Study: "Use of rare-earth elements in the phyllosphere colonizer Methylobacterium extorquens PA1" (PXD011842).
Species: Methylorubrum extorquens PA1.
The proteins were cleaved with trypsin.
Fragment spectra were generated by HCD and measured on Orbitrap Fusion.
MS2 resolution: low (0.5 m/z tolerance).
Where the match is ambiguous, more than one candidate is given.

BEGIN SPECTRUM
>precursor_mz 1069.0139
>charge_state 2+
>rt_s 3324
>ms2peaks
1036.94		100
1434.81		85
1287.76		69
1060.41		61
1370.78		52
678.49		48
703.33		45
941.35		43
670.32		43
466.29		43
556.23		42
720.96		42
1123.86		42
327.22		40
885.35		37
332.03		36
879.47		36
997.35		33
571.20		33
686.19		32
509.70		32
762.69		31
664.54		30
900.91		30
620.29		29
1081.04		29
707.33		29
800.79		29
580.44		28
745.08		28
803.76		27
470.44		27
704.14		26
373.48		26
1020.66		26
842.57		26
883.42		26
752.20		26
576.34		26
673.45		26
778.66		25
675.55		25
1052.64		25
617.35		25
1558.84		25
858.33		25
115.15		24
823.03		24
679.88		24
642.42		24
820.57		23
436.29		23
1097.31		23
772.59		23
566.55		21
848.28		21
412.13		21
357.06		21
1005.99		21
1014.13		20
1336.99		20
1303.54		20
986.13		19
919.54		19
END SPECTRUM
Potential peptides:
1. PSAVGYQPTLSTDM[Oxidation]GALQER (0.75)
2. something unlisted (0.25)
Observed mass: 2136.013 Da
Peak labels: 673.45 y6, 675.55 a7, 703.33 b7, 704.14 b7 iso1, 772.59 a8, 800.79 b8, 820.57 y7, 1020.66 y19^2+, 1036.94 y9, 1060.41 prec-H2O^2+, 1123.86 y10, 1434.81 y13